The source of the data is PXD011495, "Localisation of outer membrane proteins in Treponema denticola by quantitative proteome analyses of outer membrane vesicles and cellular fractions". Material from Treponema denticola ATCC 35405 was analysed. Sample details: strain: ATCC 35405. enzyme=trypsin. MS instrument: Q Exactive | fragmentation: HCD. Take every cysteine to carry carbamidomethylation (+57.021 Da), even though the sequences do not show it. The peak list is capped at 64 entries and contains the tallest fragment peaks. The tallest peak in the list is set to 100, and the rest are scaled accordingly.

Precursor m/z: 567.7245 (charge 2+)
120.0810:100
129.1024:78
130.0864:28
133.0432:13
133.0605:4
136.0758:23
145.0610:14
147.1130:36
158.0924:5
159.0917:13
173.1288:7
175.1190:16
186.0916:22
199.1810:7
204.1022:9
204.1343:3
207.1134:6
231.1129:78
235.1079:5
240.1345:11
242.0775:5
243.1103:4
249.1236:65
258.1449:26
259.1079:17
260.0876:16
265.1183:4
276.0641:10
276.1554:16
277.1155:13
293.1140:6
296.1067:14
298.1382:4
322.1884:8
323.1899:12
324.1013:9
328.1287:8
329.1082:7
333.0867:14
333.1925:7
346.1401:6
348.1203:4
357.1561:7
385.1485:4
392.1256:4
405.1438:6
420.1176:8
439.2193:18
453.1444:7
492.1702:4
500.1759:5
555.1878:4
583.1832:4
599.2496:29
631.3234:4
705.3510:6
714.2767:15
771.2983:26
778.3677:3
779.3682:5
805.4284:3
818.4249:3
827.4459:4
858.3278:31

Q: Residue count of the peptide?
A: Residues: 9.

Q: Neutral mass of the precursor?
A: The neutral mass is 1133.434 Da, from (m/z − 1.00728) × 2.

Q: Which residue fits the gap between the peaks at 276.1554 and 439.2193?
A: The residue mass of tyrosine (Y) is 163.0633, which matches the gap of 163.0639.

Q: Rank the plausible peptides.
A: EFSGDCYEK
Confidence: very high

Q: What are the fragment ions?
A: 120.08 is immonium F, 129.10 is y1-H2O, 249.12 is a2, 147.11 is y1, 858.33 is y7, 599.25 is y4, 130.09 is y1-NH3, 258.14 is y2-H2O, 771.30 is y6, 136.08 is immonium Y, 439.22 is y3, 259.11 is b2-H2O, 276.16 is y2, 260.09 is int(SGD), 714.28 is y5, 145.06 is int(SG), 333.09 is int(GDC), 296.11 is int(CY-CO), 277.12 is b2, 133.04 is immonium C(cam), 276.06 is int(DC), 324.10 is int(CY), 420.12 is int(SGDC), 453.14 is int(CYE), 346.14 is b3-H2O, 207.11 is int(FS-CO), 293.11 is int(YE), 235.11 is int(FS), 242.08 is int(SGD-H2O), 265.12 is int(YE-CO)

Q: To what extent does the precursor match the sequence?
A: By calculation the m/z is 567.7240, which means an error of +0.8 ppm.